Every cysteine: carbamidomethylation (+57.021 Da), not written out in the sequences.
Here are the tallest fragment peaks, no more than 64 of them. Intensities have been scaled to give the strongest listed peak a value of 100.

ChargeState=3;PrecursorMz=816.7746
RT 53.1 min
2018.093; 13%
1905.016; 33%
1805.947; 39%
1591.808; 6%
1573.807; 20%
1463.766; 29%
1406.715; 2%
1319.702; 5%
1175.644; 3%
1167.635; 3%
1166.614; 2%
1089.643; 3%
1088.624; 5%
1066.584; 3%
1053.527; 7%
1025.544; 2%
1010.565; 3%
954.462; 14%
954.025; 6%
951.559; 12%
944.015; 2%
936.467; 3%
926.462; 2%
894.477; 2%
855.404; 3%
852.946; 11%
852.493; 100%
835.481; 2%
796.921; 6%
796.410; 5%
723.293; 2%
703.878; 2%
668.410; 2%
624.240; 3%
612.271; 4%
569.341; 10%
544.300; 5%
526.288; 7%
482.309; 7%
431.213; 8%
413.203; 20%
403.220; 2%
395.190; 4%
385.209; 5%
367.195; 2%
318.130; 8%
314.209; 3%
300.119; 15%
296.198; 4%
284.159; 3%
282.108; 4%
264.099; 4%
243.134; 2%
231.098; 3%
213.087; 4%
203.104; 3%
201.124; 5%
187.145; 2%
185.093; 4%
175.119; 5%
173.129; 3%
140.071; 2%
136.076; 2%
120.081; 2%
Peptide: ETSLIVTIQGSGSSHVPSVSPPIR [very high, 99%]
Modified residues: none; Chemical formula: C106H178N30O36; Precursor error: -0.0 ppm; Explained intensity: 82%; Backbone bonds with an ion: 18 of 23; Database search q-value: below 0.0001; Source protein: Basement membrane-specific heparan sulfate proteoglycan core protein (HSPG2, P98160); Protein positions: 2610-2633; Order not fixed by the main ion series: E1-T2, G12-S13, P17-S18, P21-I23
Identified fragments: 852.49 = y8, 1805.95 = y18, 1905.02 = y19, 1463.77 = y15, 1573.81 = y16-H2O, 413.20 = b4-H2O, 300.12 = b3-H2O, 2018.09 = y20, 951.56 = y9, 852.95 = y17++, 569.34 = y5, 431.21 = b4, 318.13 = b3, 482.31 = y4, 526.29 = b5-H2O, 1591.81 = y16, 796.41 = y16++, 1319.70 = y13, 544.30 = b5, 201.12 = SL internal, 1088.62 = y10, 175.12 = y1, 296.20 = SLI-H2O internal, 185.09 = PS internal, 213.09 = b2-H2O, 314.21 = SLI internal, 284.16 = VPS internal, 173.13 = SL-CO internal, 203.10 = a2, 1175.64 = y11, 231.10 = b2, 703.88 = y14++, 1406.72 = y14, 1025.54 = b10-NH3, 668.41 = y6, 403.22 = a4, 835.48 = y8-NH3, 894.48 = y18-H2O++, 944.02 = y19-H2O++

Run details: Sample species: Homo sapiens. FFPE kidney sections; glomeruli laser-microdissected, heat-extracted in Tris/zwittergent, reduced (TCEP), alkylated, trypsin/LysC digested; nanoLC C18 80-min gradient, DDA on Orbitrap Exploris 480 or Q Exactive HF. Conditions of this sample: material: laser-microdissected glomeruli (FFPE kidney biopsy). Cleaved with trypsin.